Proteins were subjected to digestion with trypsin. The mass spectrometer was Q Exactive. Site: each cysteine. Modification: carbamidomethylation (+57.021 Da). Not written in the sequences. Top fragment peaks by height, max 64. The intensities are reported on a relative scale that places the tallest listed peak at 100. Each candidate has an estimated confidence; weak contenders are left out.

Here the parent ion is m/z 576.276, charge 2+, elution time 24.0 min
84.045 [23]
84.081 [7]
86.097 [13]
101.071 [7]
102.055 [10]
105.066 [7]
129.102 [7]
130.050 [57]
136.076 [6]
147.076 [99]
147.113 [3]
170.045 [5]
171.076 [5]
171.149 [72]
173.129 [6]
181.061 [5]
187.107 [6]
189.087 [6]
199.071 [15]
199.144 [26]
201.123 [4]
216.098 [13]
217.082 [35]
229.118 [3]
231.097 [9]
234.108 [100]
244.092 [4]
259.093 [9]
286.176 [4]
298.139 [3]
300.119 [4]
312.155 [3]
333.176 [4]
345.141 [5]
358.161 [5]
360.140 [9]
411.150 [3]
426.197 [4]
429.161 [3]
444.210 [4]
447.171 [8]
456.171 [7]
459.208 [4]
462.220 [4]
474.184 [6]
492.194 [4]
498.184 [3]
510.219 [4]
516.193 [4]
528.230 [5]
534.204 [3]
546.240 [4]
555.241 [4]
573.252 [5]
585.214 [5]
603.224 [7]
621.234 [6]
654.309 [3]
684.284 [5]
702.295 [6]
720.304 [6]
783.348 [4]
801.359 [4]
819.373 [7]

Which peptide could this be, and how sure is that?
VVSSSTEEVSQ
Match probability: 99%

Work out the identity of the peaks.
y2 (234.108); y1 (147.076); a2 (171.149); y1-NH3 (130.050); y2-NH3 (217.082); b2 (199.144); E-H2O immonium (84.045); y2-H2O (216.098); E immonium (102.055); internal EE (259.093); internal TEE (360.140); internal TE (231.097); internal STEE (447.171); Q immonium (101.071); b8 (819.373); internal VS (187.107); internal ST (189.087); internal ST-H2O (171.076); internal EEV (358.161); y5-H2O (573.252); b3 (286.176); y4-H2O (444.210); b8-H2O (801.359); internal TEEV (459.208); y3 (333.176); internal EV-CO (201.123); y4 (462.220); internal EV (229.118)